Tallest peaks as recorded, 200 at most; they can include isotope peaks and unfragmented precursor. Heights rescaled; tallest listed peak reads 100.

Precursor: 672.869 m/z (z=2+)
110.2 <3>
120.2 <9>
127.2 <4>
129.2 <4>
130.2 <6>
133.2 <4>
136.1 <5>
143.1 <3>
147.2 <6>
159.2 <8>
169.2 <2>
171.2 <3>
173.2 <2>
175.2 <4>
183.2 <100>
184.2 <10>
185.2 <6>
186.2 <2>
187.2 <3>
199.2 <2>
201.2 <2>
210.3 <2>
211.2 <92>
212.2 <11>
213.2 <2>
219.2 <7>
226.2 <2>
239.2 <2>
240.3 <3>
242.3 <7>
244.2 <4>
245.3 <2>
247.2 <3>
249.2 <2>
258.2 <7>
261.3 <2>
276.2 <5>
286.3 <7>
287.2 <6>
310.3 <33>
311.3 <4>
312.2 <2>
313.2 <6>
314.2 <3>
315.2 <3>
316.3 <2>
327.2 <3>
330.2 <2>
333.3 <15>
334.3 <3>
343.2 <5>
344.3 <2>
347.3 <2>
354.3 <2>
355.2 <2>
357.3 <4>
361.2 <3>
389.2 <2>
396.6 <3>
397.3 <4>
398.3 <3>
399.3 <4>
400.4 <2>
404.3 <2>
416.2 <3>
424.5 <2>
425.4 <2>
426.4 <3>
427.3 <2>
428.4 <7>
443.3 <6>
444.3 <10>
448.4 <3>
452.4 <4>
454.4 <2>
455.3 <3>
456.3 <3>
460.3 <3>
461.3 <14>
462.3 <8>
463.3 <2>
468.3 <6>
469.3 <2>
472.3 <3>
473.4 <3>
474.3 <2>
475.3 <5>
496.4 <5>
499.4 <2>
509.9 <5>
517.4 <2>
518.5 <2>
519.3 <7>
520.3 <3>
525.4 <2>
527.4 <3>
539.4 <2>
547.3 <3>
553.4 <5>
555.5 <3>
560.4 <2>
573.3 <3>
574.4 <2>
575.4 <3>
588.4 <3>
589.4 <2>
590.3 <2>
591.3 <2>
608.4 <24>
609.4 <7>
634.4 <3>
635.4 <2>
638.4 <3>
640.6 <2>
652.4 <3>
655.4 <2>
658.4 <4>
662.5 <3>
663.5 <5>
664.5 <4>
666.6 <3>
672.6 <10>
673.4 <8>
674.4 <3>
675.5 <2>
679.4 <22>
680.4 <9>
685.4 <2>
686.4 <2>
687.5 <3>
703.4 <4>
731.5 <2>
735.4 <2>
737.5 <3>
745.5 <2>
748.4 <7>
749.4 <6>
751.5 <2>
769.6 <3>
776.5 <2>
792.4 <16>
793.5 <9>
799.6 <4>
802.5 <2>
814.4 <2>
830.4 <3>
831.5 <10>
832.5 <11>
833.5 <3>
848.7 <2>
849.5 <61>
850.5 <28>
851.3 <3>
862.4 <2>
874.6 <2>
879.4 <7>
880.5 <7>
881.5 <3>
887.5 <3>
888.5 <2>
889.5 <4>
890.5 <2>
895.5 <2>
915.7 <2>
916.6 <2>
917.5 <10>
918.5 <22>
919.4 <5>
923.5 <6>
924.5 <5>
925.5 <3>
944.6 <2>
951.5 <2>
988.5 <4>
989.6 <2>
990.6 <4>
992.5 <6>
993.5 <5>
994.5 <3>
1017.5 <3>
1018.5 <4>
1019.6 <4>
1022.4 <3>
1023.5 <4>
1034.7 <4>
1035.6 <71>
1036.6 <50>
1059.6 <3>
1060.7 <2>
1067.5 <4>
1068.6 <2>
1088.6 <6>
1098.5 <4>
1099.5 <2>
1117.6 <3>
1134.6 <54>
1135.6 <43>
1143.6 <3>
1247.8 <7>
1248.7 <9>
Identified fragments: 147.2 y1 | 276.2 y2 | 333.3 y3 | 461.3 y4 | 608.4 y5 | 679.4 y6 | 792.4 y7 | 849.5 y8 | 1035.6 y9 | 1134.6 y10 | 211.2 b2 | 310.3 b3 | 496.4 b4 | 553.4 b5 | 737.5 b7 | 444.3 y4-17 | 831.5 y8-18 | 832.5 y8-17 | 183.2 a2 | 468.3 a4 | 120.2 Imm-F | 159.2 Imm-W | 609.4 y5 iso1 | 680.4 y6 iso1 | 793.5 y7 iso1 | 833.5 y8-17 iso1 | 850.5 y8 iso1 | 1036.6 y9 iso1 | 1135.6 y10 iso1
Peptide call: PIVWGLAFQGEK (very high, 99%)
Modified residues: none
Elemental formula: C65H97N15O16
Calculated monoisotopic mass: 1343.7238 Da
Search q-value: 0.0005
Organism: Homo sapiens
Observed mass: 1343.723 Da
Stretches of unproven order: P1-I2

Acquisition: Sample from Homo sapiens. Peptides were produced with trypsin as the protease. Tandem mass spectra were obtained on Orbitrap Fusion by means of HCD fragmentation. Fragments were measured at unit resolution, so match them within 0.5 m/z.